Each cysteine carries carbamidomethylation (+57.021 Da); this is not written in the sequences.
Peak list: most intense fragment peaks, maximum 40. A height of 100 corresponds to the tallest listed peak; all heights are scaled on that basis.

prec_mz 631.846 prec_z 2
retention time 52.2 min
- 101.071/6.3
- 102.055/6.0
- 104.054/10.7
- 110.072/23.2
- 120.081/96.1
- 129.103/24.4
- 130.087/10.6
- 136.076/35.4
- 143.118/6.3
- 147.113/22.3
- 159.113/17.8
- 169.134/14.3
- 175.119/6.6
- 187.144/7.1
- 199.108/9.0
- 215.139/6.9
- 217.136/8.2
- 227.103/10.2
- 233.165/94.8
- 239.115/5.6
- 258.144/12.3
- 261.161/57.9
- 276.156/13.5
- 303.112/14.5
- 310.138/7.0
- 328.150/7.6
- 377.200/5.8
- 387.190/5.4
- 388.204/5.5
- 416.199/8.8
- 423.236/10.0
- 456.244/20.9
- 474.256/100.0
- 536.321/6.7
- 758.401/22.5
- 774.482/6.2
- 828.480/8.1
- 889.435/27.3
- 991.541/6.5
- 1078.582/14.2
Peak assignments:
y(1) +K: 147.113
y(2) +E: 276.156
y(3) +T: 377.200
y(4) +P: 474.256
y(7) +GNI: 758.401
y(8) +M: 889.435
b(2) +IF: 261.161
y(1)-H2O: 129.103
y(1)-NH3: 130.087
y(2)-H2O: 258.144
y(4)-H2O: 456.244
a(2): 233.165
internal PT: 199.108
internal MGN: 303.112
internal PTE-H2O: 310.138
internal PTE: 328.150
internal LMGN: 416.199
imm. E: 102.055
imm. M: 104.054
imm. F: 120.081
Putative IDs:
1. IFLMGNIPTEK - 99%
Chemical formula: C58H95N13O16S
Bonds covered: 7 of 10
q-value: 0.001
From protein: M16 family peptidase (TPE_0403, S6A7Y6)
Protein positions: 220-230
Measured neutral mass: 1261.677 Da

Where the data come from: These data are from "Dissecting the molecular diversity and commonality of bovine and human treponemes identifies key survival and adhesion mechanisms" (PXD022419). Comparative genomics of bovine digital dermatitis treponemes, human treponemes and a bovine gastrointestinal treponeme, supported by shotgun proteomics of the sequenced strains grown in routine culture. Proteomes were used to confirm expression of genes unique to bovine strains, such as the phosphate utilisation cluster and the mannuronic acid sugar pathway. Recorded for this sample: organism: Treponema pedis; material: cell pellet. Protease used: trypsin. The mass spectrometer was Q Exactive.